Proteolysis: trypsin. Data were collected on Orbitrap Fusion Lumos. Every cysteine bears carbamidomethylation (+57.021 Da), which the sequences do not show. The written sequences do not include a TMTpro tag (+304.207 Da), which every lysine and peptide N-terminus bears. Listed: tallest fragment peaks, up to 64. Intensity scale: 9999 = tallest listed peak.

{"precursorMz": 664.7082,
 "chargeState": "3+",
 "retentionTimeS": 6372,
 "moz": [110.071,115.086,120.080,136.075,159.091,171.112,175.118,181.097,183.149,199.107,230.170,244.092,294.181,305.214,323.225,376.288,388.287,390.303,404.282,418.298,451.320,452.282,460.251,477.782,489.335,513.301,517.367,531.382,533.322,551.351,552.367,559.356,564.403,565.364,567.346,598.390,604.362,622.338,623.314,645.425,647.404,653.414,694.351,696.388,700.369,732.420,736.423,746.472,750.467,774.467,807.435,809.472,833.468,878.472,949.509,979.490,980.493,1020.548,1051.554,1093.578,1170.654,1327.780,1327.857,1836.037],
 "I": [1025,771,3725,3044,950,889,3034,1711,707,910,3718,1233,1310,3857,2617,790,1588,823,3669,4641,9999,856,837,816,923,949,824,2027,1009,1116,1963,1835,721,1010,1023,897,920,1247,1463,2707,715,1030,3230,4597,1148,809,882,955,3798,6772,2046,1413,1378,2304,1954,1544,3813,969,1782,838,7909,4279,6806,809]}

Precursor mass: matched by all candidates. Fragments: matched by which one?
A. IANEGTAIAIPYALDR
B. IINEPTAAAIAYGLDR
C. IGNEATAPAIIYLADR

Choose B, IINEPTAAAIAYGLDR. Matches among the b and y ions: 4 for A, 12 for B and 3 for C.

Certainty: high
Fragment annotation: y1 = 175.118, y4 = 460.251, y5 = 623.314, y6 = 694.351, y7 = 807.435, y8 = 878.472, y9 = 949.509, y10 = 1020.548, b1 = 418.298, b2 = 531.382, b3 = 645.425, b4 = 774.467, a1 = 390.303, a4 = 746.472, imm. Y = 136.075, intact tag = 305.214